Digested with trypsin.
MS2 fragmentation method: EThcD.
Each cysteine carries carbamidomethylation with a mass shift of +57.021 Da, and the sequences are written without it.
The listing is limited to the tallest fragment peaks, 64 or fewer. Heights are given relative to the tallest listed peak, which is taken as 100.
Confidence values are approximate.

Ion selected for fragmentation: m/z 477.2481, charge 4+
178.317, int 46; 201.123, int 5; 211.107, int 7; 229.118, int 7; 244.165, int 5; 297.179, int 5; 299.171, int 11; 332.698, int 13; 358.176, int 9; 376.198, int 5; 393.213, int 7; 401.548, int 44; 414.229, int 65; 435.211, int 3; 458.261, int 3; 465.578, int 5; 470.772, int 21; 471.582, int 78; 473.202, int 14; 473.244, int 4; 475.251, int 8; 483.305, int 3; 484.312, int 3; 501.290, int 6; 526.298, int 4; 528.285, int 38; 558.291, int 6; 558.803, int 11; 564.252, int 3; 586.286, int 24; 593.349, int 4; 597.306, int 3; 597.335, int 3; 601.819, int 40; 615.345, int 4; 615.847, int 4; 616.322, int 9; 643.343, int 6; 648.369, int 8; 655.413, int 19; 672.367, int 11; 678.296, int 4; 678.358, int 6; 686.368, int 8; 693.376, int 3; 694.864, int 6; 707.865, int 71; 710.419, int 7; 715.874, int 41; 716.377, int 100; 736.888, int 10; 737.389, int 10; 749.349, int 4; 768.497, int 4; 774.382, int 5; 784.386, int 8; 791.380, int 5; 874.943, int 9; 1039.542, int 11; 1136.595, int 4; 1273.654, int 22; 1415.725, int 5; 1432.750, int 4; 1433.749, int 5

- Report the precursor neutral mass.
  Neutral mass = 4 × (m/z − 1.00728) = 1904.963 Da.

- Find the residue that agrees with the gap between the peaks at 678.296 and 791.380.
  The observed gap, 113.084, agrees with the residue mass of leucine or isoleucine (L/I), 113.084.

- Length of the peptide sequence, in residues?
  It contains 15 residues.

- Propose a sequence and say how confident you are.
  TQLDEIRKDLNEEFR (confidence 0.99)

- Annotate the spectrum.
  435.211  z3
475.251  c4
501.290  c8^2
558.803  c9^2
564.252  z4
615.345  c10^2
615.847  c10^2 iso1
672.367  c11^2
678.296  z5
715.874  y11-H2O^2
736.888  c12^2
737.389  c12^2 iso1
774.382  z12^2
784.386  b13-NH3^2
791.380  z6
874.943  c14^2

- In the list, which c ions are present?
  c4, c8, c9, c10, c11, c12 and c14.

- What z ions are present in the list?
  z3, z4, z5, z6 and z12.